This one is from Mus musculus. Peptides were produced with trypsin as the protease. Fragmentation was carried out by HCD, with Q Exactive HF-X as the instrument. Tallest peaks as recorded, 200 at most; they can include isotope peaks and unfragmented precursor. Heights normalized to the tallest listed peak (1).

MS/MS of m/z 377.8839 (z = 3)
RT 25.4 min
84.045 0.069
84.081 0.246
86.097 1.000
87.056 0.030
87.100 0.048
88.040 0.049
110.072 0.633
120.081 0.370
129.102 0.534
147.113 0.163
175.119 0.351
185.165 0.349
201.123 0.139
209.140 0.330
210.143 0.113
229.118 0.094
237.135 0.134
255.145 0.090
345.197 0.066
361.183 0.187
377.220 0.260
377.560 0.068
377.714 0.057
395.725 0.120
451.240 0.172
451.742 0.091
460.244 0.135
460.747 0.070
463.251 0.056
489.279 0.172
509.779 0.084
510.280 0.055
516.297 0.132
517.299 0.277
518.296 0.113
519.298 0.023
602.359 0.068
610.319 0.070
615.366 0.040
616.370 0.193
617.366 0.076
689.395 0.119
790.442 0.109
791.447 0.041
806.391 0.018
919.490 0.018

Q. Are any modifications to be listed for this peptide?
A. No, none.

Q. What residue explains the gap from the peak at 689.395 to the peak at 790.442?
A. Gap of 101.047 observed, consistent with residue mass 101.048 for threonine (T).

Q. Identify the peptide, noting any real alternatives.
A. LVETSLKGER - 99%

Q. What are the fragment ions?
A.
- y1, 175.119
- y3, 361.183
- y4, 489.279
- y5, 602.359
- y6, 689.395
- y6^2, 345.197
- y7, 790.442
- y7^2, 395.725
- y8, 919.490
- y8^2, 460.244
- y9^2, 509.779
- y8-H2O^2, 451.240
- a2, 185.165
- SL internal, 201.123
- VE internal, 229.118
- imm E-H2O, 84.045
- imm K-NH3, 84.081
- imm L/I, 86.097
- imm L/I M+1, 87.100
- y8-H2O^2 M+1, 451.742
- y8^2 M+1, 460.747
- y9^2 M+1, 510.280
- y7 M+1, 791.447